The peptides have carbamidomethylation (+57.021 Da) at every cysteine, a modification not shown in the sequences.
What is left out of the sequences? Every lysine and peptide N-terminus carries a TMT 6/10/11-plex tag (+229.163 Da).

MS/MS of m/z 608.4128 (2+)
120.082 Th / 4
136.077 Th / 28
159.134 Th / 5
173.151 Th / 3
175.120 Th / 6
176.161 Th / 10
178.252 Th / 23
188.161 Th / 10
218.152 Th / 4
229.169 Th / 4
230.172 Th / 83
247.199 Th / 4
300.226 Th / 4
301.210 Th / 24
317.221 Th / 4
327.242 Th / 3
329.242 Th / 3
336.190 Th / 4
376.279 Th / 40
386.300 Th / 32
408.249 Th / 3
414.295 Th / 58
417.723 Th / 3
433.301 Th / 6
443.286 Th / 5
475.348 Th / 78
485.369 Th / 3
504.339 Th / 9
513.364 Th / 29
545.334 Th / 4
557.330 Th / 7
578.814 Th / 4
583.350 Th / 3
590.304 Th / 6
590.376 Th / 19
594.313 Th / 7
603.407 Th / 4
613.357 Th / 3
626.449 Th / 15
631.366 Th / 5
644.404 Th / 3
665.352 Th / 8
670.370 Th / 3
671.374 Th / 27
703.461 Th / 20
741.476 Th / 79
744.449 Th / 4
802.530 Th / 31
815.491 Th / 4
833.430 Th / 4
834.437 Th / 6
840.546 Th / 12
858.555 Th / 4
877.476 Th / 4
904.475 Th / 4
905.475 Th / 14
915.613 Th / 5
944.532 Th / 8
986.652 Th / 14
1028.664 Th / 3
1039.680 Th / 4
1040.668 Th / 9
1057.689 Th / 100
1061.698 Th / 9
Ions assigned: whole tag at 230.172; b1 at 301.210; y1 at 376.279; a2 at 386.300; b2 at 414.295; y2 at 475.348; a3 at 485.369; b3 at 513.364; y3 at 590.376; b4 at 626.449; y4 at 703.461; b5 at 741.476; y5 at 802.530; b6 at 840.546; y6 at 915.613
Match: AIVLDVK (secure)
Molecular formula: C51[13C]8H104N10[15N]2O14 | Precursor error: +8.7 ppm | Share of listed intensity explained: 56% | Bond coverage: 6 of 6 | Taxon: Desulfitobacterium hafniense | Neutral mass: 1214.811 Da | Specificity: one end was not made by the enzyme | Residues whose order the peaks leave open: none

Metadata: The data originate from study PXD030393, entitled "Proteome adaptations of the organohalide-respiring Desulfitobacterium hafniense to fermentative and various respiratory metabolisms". The specimen is from Desulfitobacterium hafniense DCB-2. Sample conditions: strain: DCB-2; material: cells; extract: OFF-Gel peptide fraction; fraction: 06. The digestion used trypsin. Setup: Orbitrap Fusion Lumos, HCD.